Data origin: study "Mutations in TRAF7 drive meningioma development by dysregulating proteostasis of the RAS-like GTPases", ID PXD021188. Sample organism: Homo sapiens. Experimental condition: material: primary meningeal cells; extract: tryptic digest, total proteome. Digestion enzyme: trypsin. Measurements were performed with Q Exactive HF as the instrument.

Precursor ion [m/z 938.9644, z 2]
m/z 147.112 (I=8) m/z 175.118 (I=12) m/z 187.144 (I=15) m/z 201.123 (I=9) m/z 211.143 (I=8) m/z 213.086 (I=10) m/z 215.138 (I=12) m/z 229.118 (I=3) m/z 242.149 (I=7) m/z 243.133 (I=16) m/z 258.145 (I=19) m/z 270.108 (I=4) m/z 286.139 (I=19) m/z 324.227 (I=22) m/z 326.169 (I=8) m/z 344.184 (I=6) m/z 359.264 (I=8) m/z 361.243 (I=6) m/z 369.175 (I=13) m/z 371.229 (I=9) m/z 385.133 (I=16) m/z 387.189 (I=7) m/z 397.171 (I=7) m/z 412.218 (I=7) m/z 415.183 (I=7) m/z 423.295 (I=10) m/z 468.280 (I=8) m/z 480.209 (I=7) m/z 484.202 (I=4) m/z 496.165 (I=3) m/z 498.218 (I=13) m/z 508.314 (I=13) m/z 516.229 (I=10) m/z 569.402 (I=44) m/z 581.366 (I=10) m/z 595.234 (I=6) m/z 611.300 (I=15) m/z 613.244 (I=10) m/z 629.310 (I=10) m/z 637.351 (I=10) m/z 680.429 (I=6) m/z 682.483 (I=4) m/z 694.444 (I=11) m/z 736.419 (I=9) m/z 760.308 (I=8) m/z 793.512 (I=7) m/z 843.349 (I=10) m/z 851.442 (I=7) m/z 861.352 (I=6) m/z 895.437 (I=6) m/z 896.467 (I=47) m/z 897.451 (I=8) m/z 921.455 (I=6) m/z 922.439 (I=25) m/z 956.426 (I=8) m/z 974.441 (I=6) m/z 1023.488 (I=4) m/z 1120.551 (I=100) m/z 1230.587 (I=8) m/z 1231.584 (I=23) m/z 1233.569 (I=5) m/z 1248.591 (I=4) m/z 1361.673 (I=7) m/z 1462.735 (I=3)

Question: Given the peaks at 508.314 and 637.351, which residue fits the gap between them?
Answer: Measured gap 129.037 versus residue mass 129.043: a match to glutamate (E).

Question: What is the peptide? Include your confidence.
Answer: GDLETLQPGDDVEFTIK (99%)

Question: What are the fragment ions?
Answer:
- 147.112: y1
- 258.145: a3
- 270.108: internal PGD
- 286.139: b3
- 361.243: y3
- 385.133: internal PGDD
- 387.189: a4
- 397.171: b4-H2O
- 415.183: b4
- 484.202: internal PGDDV
- 498.218: b5-H2O
- 508.314: y4
- 516.229: b5
- 611.300: b6-H2O
- 613.244: internal PGDDVE
- 629.310: b6
- 637.351: y5
- 736.419: y6
- 851.442: y7
- 1023.488: y9
- 1120.551: y10
- 1230.587: y11-H2O
- 1231.584: y11-NH3
- 1248.591: y11
- 1361.673: y12
- 1462.735: y13

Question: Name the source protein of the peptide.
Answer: Cold shock domain-containing protein E1 (CSDE1, O75534), residues 218 to 234.

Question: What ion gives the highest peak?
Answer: The signal at m/z 1120.551 corresponds to y10, namely the last 10 residues (PGDDVEFTIK), charge 1+.